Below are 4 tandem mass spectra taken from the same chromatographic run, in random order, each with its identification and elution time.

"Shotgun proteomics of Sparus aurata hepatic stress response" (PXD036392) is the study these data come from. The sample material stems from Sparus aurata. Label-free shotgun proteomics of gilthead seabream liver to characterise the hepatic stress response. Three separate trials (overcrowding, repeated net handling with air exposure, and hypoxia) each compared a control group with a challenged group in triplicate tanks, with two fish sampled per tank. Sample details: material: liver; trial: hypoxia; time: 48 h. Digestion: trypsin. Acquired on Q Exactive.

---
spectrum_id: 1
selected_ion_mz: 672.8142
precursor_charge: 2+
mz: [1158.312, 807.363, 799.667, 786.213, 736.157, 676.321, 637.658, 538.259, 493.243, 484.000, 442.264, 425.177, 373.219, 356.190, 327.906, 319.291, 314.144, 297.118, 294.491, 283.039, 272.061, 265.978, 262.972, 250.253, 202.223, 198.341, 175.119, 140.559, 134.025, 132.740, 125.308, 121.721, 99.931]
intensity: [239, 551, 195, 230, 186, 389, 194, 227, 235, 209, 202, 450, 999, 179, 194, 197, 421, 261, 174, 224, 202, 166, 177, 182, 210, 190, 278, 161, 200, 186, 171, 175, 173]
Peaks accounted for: 175.119 [y1] | 373.219 [y3] | 676.321 [y6] | 807.363 [y7] | 297.118 [b3] | 425.177 [b4] | 538.259 [b5] | 356.190 [y3-NH3] | 314.144 [int(ANQ)]
Hits:
1. [-17.0265]-QANQLMSTDPTR | 0.99
RT: 70.8 min

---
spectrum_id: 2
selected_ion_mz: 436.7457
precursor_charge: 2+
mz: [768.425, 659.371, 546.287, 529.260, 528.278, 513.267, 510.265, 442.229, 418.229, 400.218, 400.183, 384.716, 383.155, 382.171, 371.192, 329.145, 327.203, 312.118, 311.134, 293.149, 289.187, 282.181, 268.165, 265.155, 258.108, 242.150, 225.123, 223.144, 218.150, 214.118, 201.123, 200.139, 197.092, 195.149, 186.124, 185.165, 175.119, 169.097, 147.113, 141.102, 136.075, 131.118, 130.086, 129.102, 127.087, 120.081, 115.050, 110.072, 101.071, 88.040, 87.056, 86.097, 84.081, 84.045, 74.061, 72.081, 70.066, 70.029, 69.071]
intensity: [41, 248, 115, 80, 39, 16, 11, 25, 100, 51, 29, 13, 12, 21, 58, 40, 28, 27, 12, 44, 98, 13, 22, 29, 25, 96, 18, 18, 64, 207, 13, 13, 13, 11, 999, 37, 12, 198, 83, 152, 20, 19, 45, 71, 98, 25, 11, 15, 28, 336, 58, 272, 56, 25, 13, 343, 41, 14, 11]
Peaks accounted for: 147.113 [y1] | 218.150 [y2] | 289.187 [y3] | 418.229 [y4] | 546.287 [y5] | 659.371 [y6] | 214.118 [b2] | 327.203 [b3] | 129.102 [y1-H2O] | 130.086 [y1-NH3] | 200.139 [y2-H2O] | 201.123 [y2-NH3] | 400.218 [y4-H2O] | 528.278 [y5-H2O] | 529.260 [y5-NH3] | 197.092 [b2-NH3] | 87.056 [a1] | 186.124 [a2] | 242.150 [int(IQ)] | 258.108 [int(QE)] | 311.134 [int(QEA-H2O)] | 329.145 [int(QEA)] | 371.192 [int(IQE)] | 400.183 [int(QEAA)] | 442.229 [int(IQEA)] | 72.081 [imm(V)] | 84.045 [imm(E-H2O)] | 84.081 [imm(K-NH3)] | 86.097 [imm(L/I)] | 101.071 [imm(Q)]
Hits:
1. NVIQEAAK | 0.99
RT: 22.8 min

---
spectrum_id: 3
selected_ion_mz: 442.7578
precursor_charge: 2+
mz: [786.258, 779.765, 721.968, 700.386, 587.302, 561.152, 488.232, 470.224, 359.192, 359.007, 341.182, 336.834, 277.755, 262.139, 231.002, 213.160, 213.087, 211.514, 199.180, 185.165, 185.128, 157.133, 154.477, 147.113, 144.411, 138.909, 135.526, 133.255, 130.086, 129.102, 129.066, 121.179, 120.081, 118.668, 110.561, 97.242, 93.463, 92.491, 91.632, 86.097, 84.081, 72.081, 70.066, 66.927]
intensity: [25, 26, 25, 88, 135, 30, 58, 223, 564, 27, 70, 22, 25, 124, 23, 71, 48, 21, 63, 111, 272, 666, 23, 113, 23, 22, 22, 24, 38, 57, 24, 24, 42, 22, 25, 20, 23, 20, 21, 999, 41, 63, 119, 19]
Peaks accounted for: 147.113 [y1] | 262.139 [y2] | 359.192 [y3] | 488.232 [y4] | 587.302 [y5] | 700.386 [y6] | 185.128 [b2] | 129.102 [y1-H2O] | 130.086 [y1-NH3] | 341.182 [y3-H2O] | 470.224 [y4-H2O] | 157.133 [a2] | 185.165 [int(IV-CO)] | 213.087 [int(PD)] | 213.160 [int(IV)] | 70.066 [imm(P)] | 72.081 [imm(V)] | 84.081 [imm(K-NH3)] | 86.097 [imm(L/I)]
Hits:
1. ALIVEPDK | 0.99
RT: 39.7 min

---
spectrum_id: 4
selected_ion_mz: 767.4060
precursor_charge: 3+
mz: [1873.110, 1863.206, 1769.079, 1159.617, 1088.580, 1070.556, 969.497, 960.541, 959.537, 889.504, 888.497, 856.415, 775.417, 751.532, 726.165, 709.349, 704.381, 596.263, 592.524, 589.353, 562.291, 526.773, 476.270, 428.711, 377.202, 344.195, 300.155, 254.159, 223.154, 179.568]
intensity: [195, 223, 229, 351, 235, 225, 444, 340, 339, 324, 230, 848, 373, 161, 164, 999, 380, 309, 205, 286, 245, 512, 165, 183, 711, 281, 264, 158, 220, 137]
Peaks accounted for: 377.202 [y3] | 476.270 [y4] | 589.353 [y5] | 704.381 [y6] | 775.417 [y7] | 888.497 [y8] | 959.537 [y9] | 1088.580 [y10] | 1159.617 [y11] | 596.263 [b5] | 709.349 [b6] | 856.415 [b7] | 428.711 [b7 2+] | 969.497 [b8] | 1070.556 [b9] | 526.773 [b9-H2O 2+] | 562.291 [b10-H2O 2+] | 223.154 [a2] | 300.155 [int(LAD)] | 960.541 [y9 isotope]
Hits:
1. HISEEIFLTAAEALADLVTEK | 0.99
RT: 152.7 min